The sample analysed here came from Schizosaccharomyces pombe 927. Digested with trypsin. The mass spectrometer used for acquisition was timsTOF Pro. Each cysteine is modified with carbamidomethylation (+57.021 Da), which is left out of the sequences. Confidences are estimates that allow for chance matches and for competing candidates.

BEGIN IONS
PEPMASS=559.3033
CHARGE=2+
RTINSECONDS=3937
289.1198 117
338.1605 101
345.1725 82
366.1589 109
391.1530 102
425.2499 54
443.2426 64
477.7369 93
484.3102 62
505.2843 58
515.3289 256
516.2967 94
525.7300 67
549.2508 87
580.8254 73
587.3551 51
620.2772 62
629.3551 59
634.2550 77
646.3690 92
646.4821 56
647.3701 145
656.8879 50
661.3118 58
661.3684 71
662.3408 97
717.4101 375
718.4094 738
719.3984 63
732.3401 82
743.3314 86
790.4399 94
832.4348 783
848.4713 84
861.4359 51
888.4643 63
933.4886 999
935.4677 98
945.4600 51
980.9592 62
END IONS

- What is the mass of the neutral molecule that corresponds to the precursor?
  From (m/z − 1.00728) × 2 we get 1116.592 Da.

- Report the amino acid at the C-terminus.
  Arginine, i.e. R.

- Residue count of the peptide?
  10 residues long.

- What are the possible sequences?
  - AITDAMQIVR 99%

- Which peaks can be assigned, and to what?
  515.3289 -> y4, 629.3551 -> y5-NH3, 646.3690 -> y5, 717.4101 -> y6, 832.4348 -> y7, 933.4886 -> y8

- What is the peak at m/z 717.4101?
  What appears at m/z 717.4101 is y6, namely the last 6 residues (AMQIVR), charge 1+.

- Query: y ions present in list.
  y4, y5, y6, y7 and y8.